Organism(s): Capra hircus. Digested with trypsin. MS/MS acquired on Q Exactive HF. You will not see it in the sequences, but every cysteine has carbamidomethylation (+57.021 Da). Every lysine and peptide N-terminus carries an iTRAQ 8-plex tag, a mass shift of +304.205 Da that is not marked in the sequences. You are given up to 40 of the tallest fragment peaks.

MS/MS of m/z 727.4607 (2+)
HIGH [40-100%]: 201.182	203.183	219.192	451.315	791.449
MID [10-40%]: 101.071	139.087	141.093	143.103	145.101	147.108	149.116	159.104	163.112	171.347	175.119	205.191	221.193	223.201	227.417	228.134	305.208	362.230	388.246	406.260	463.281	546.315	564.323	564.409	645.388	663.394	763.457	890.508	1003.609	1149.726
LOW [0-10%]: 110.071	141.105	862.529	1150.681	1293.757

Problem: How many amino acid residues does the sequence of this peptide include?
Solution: Peptide length = 8 residues.

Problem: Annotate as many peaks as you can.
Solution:
451.315,y1 +K
564.409,y2 +L
406.260,b1 +T
463.281,b2 +G
564.323,b3 +T
663.394,b4 +V
791.449,b5 +Q
890.508,b6 +V
1003.609,b7 +L
546.315,b3-H2O
645.388,b4-H2O
763.457,a5
862.529,a6
101.071,imm. Q
305.208,intact tag

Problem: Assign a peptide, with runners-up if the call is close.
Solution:
1) TGTVQVLK, firm

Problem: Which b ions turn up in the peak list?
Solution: b1, b2, b3, b4, b5, b6 and b7.

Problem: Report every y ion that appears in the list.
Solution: y1 and y2.